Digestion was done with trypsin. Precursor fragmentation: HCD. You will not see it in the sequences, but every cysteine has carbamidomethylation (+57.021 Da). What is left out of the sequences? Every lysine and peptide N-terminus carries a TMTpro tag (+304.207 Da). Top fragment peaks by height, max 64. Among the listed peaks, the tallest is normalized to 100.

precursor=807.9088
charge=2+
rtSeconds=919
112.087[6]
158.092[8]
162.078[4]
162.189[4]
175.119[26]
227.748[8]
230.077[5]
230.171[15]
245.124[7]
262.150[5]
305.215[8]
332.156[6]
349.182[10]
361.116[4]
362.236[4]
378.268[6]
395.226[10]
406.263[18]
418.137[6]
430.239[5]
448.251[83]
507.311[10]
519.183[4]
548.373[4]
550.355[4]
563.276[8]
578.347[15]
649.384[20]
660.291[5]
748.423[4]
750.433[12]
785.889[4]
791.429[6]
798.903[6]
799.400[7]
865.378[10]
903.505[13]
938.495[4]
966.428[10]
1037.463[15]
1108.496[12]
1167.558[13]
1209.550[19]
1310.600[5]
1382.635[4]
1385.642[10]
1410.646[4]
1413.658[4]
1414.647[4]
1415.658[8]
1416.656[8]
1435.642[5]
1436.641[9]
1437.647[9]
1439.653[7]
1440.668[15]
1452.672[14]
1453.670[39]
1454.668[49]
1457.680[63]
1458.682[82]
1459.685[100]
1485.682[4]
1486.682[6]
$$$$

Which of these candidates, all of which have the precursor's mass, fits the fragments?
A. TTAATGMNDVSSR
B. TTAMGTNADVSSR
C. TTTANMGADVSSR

A, sequence TTAATGMNDVSSR.

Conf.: 99%
Peak assignments: 112.087 -> R-NH3 immonium, 158.092 -> y1-NH3, 175.119 -> y1, 245.124 -> y2-NH3, 262.150 -> y2, 305.215 -> whole tag, 332.156 -> y3-NH3, 349.182 -> y3, 361.116 -> MND internal, 378.268 -> a1, 406.263 -> b1, 418.137 -> GMND internal, 430.239 -> y4-H2O, 448.251 -> y4, 507.311 -> b2, 550.355 -> a3, 563.276 -> y5, 578.347 -> b3, 649.384 -> b4, 660.291 -> y6-NH3, 750.433 -> b5, 798.903 -> p-H2O++, 799.400 -> p-NH3++, 865.378 -> y8, 938.495 -> b7, 966.428 -> y9, 1037.463 -> y10, 1108.496 -> y11, 1167.558 -> b9, 1209.550 -> y12, 1440.668 -> b12